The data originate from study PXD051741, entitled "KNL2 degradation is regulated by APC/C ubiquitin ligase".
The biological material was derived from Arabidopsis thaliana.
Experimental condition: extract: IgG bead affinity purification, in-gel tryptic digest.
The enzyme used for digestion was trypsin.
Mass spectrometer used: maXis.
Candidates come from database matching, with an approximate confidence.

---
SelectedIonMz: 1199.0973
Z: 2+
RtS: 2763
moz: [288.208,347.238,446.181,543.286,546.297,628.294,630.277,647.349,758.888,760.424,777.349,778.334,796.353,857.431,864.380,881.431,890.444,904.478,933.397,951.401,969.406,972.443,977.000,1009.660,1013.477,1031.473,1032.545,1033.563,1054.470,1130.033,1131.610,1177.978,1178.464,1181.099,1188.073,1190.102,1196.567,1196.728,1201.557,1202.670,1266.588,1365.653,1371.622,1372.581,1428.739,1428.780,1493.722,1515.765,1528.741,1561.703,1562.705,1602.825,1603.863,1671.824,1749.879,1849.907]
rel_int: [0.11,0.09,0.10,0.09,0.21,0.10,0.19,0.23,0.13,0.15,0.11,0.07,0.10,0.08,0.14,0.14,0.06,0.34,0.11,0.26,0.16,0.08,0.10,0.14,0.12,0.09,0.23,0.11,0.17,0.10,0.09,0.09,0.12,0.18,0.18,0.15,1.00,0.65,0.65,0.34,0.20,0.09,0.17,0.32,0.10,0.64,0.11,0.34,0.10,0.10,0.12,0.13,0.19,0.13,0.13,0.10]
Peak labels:
mz,ion
288.208,y2+ +LR
546.297,y5+ +SGN
647.349,y6+ +T
760.424,y7+ +L
904.478,y9+ +GS
1032.545,y10+ +Q
1131.610,y11+ +V
1428.780,y14+ +PTV
1602.825,y16+ +SS
1749.879,y17+ +F
446.181,b5+
969.406,b10+
1266.588,b13+ +PTV
1365.653,b14+ +V
1493.722,b15+ +Q
630.277,b7-H2O+
777.349,b8-H2O+
864.380,b9-H2O+
951.401,b10-H2O+
1190.102,precursor-H2O++
Proposed peptide: SAASETTFSSPTVVQGSLTSGNLR
Confidence: 90%
Other possibilities: none in contention
PTMs: none; Molecular formula: C100H165N29O39; Precursor error: -0.8 ppm; Cleavages seen: 11 of 23; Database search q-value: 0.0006; Precursor neutral mass: 2396.180 Da; Termini: one end was not made by the enzyme; Stretches of unproven order: S1-E5, P11-V13, G16-S17, S20-N22, L23-R24